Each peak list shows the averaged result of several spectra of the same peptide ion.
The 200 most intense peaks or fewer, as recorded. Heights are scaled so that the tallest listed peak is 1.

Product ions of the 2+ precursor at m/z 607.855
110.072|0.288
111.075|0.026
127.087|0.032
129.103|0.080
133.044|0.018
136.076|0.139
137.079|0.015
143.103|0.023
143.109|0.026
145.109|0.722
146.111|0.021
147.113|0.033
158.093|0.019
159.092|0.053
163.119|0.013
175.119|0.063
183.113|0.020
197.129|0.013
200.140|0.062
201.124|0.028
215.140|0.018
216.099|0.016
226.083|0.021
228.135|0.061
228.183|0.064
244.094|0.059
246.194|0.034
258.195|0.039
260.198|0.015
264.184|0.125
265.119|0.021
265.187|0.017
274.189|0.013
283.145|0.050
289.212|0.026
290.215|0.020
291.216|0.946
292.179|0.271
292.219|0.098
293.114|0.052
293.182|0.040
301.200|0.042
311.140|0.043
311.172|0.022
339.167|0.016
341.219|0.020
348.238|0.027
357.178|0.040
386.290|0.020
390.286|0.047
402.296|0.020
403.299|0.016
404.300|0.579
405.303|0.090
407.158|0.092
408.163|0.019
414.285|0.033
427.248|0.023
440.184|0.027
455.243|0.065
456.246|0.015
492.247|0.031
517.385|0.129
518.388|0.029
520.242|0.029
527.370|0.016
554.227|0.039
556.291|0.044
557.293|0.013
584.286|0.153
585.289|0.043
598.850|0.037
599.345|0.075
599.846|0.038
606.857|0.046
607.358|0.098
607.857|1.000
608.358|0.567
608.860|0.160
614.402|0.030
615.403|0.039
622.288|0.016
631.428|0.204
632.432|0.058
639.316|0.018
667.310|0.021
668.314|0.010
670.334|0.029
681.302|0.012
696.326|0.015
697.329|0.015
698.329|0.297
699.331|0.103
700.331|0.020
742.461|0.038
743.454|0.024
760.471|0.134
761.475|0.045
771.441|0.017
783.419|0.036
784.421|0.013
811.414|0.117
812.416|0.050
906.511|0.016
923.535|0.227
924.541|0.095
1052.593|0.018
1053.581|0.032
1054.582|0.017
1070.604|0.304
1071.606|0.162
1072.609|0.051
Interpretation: (+144.10)-FYENILK(+144.10)
Conf.: 99%
Modifications: an iTRAQ 4-plex tag on the N-terminus and an iTRAQ 4-plex tag on K7; Species: Plasmodium falciparum; Order not fixed by the main ion series: none
Fragment matches:
ion	m/z
p^2	607.857
y1	291.216
tag ion	145.109
y2	404.300
p^2 iso1	608.358
b4	698.329
b1	292.179
y6	923.535
y4	631.428
p^2 iso2	608.860
b3	584.286
imm(Y)	136.076
y5	760.471
y3	517.385
a1	264.184
b5	811.414
b4 iso1	699.331
y1 iso1	292.219
y6 iso1	924.541
YEN internal	407.158
y2 iso1	405.303
p-17^2	599.345
b2	455.243
NI-28 internal	200.140
NI internal	228.135
EN internal	244.094
y4 iso1	632.432
YE internal	293.114
b5 iso1	812.416
y5 iso1	761.475
a3	556.291
b3 iso1	585.289
b1 iso1	293.182
ENI internal	357.178
p-17^2 iso1	599.846
y5-18	742.461
p-18^2	598.850
a5	783.419
y4-17	614.402
a4	670.334
YENI internal	520.242
y3 iso1	518.388
y5-18 iso1	743.454
a2	427.248
YE-28 internal	265.119
EN-18 internal	226.083
tag ion iso1	146.111
NIL internal	341.219
b4 iso2	700.331
y2-18	386.290
YEN internal iso1	408.163
a1 iso1	265.187
EN-28 internal	216.099
ENI-18 internal	339.167
b2 iso1	456.246
imm(Y) iso1	137.079
y1-17	274.189
a5 iso1	784.421
a3 iso1	557.293
b4-17	681.302

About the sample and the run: The sample originates from Plasmodium falciparum. Fragmentation by HCD.